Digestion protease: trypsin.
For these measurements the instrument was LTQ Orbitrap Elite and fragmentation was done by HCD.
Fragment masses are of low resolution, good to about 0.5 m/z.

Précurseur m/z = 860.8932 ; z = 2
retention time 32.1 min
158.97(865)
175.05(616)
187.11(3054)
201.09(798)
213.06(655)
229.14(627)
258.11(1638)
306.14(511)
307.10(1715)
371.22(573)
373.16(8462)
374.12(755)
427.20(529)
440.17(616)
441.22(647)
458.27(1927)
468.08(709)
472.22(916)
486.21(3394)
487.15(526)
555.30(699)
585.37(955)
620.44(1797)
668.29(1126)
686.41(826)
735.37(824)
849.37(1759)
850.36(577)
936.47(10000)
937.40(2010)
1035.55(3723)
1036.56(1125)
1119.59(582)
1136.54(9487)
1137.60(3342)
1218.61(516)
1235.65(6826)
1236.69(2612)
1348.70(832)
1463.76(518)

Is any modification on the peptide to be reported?
The answer is no.

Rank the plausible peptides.
#1 DAADIVTVSNDENAMR | 99%

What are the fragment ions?
175.05	y1
306.14	y2
620.44	y5
735.37	y6
849.37	y7
936.47	y8
1035.55	y9
1136.54	y10
1235.65	y11
1348.70	y12
1463.76	y13
187.11	b2
258.11	b3
373.16	b4
486.21	b5
585.37	b6
686.41	b7
1119.59	y10-NH3
1218.61	y11-NH3
668.29	b7-H2O
458.27	a5
374.12	b4 iso1
487.15	b5 iso1
850.36	y7 iso1
937.40	y8 iso1
1036.56	y9 iso1
1137.60	y10 iso1
1236.69	y11 iso1

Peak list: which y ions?
y1, y2, y5, y6, y7, y8, y9, y10, y11, y12 and y13.